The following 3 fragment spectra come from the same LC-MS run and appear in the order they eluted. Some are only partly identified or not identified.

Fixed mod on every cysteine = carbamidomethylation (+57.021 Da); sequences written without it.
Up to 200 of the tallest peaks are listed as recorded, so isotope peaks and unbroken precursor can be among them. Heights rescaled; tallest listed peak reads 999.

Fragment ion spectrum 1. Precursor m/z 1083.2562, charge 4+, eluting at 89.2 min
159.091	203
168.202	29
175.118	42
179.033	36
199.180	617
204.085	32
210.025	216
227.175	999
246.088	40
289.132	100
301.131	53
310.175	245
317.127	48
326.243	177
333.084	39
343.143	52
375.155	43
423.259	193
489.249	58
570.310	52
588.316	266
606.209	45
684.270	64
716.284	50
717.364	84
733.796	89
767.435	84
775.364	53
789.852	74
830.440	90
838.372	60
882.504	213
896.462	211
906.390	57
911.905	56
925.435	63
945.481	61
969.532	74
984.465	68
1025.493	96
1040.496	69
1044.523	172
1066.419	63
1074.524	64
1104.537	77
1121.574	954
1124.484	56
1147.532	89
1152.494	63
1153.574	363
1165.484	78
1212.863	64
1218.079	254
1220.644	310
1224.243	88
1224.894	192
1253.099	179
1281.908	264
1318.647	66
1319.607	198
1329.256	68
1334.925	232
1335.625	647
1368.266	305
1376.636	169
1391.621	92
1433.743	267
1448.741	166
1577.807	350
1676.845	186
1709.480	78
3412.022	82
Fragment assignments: 310.175 y(2), 423.259 y(3), 767.435 y(7), 896.462 y(8), 1025.493 y(9), 1153.574 y(11), 1253.099 y(24)(2+), 1318.647 y(25)(2+), 227.175 b(2), 326.243 b(3), 1391.621 b(13), 911.905 b(16)(2+), 1577.807 y(15)-H2O, 199.180 a(2), 317.127 internal VCG, 333.084 internal CGD, 159.091 imm W
Rank 1: LLVCGDGGGREYNWNMAAANVACHDKNSLGAEEASSVLYK selected as M+3 (0.45) / LLVCGDGGGREYNWNMAAANVACHDKN(+0.98)SLGAEEASSVLYK selected as M+2 (0.35) / LLVCGDGGGREYNWNMAAAN(+0.98)VACHDKNSLGAEEASSVLYK selected as M+2 (0.05)
Deamidation and a 13C precursor both add about 1 Da.

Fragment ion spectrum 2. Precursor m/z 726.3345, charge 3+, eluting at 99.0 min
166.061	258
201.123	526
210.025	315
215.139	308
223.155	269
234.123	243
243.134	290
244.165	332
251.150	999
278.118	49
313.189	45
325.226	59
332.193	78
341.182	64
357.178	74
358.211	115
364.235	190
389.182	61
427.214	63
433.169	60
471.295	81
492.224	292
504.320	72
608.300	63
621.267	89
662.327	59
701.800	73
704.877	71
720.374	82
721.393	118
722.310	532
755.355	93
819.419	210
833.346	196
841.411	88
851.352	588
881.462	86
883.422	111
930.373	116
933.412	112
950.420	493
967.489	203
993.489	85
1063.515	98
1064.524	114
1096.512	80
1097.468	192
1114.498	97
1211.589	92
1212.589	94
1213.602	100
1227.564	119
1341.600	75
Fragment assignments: 332.193 y(3), 492.224 y(4), 621.267 y(5), 722.310 y(6), 851.352 y(7), 950.420 y(8), 1063.515 y(9), 930.373 b(8), 1114.498 b(10), 1227.564 b(11), 201.123 y(2)-NH3, 833.346 y(7)-H2O, 933.412 y(8)-NH3, 1097.468 b(10)-NH3, 1064.524 y(9) M+1
Rank 1: TGMYYNAELAIVETECNAK (0.90)

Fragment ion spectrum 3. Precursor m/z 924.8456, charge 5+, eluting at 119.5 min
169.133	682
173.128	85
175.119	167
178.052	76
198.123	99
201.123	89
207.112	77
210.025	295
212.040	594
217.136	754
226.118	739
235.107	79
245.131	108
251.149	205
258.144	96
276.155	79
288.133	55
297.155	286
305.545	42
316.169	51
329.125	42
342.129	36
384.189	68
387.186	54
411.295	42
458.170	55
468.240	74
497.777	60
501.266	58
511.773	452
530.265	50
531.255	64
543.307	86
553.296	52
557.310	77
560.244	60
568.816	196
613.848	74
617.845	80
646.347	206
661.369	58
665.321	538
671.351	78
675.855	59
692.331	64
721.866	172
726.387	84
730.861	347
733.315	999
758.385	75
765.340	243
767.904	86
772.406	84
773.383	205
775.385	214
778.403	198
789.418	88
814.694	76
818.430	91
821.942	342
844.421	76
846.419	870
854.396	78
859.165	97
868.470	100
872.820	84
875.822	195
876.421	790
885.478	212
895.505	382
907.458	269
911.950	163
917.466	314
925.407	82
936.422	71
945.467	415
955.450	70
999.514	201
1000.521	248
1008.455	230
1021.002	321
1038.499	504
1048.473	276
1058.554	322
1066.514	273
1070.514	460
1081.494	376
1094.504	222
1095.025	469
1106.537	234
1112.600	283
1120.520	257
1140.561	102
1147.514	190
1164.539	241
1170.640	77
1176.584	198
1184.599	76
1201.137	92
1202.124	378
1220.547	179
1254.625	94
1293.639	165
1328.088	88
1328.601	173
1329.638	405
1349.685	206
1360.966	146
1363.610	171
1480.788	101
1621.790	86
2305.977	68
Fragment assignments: 276.155 y(2), 733.315 y(6), 945.467 y(8), 1058.554 y(9), 1349.685 y(12), 1147.514 y(19)(2+), 765.340 y(19)(3+), 1328.088 y(22)(2+), 1363.610 y(23)(2+), 1164.539 y(30)(3+), 245.131 b(2), 775.385 b(7), 258.144 y(2)-H2O, 387.186 y(3)-H2O, 730.861 y(13)-H2O(2+), 217.136 a(2), 297.155 internal PQA, 342.129 internal DQ(+0.98)P, 384.189 internal PQAS, 458.170 internal PCAE, 531.255 internal PQASF
Rank 1: IMPQASFLQLHIVSETVADVFHDCCKDQ(+0.98)PGHLVLPCAEEK (0.60) / IMPQASFLQLHIVSETVADVFHDCCKDQPGHLVLPCAEEK selected as M+1 (0.10) / IMPQASFLQ(+0.98)LHIVSETVADVFHDCCKDQPGHLVLPCAEEK (0.05)

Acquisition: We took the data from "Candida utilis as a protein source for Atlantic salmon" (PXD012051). Species sampled: Salmo salar. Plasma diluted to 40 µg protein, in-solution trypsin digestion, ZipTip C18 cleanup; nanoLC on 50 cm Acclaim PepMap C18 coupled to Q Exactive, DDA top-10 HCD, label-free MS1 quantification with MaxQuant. Conditions of this sample: material: blood plasma. Protein digestion was performed with trypsin. Instrument: Q Exactive.